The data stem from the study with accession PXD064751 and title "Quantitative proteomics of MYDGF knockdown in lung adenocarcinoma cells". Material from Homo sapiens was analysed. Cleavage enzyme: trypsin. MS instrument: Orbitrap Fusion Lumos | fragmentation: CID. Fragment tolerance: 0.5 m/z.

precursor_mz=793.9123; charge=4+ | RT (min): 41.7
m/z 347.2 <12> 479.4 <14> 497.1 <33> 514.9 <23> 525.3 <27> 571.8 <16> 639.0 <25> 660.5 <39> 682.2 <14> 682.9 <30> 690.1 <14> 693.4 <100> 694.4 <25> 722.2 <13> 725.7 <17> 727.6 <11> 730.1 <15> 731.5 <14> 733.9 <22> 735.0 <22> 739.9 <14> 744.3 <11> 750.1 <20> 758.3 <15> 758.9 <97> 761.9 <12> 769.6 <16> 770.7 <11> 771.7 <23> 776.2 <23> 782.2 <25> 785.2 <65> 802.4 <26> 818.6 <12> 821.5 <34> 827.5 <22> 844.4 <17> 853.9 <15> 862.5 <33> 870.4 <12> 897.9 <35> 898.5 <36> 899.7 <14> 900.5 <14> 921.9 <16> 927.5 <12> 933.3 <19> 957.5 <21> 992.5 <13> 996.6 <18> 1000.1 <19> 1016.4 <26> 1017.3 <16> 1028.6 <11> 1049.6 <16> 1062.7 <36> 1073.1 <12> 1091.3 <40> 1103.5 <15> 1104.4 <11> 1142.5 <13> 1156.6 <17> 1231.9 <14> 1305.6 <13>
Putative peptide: [TMT6plex]-VTN[Deamidated]GELLAQYM[Oxidation]ADAASELGPTTPYGK[TMT6plex] (0.90)
Chemical formula: C134[13C]8H224N30[15N]2O47S
Precursor error: +4.7 ppm
Precursor neutral mass: 3171.620 Da
Order not shown by the fragments: V1-E5, M11-A12, D13-A14, S16-L18, P20-T22, P23-K26
Marked peaks:
y(4): 693.4
y(4)²⁺: 347.2
y(7): 992.5
y(7)²⁺: 497.1
y(8): 1049.6
y(8)²⁺: 525.3
y(11)²⁺: 690.1
y(14)²⁺: 818.6
y(16)²⁺: 927.5
y(18)²⁺: 1073.1
b(5): 731.5
b(6): 844.4
b(7): 957.5
b(8): 1028.6
b(9): 1156.6
b(10)²⁺: 660.5
b(14)²⁺: 862.5
b(15)²⁺: 897.9
b(18)²⁺: 1062.7
b(19)²⁺: 1091.3
y(4) 13C: 694.4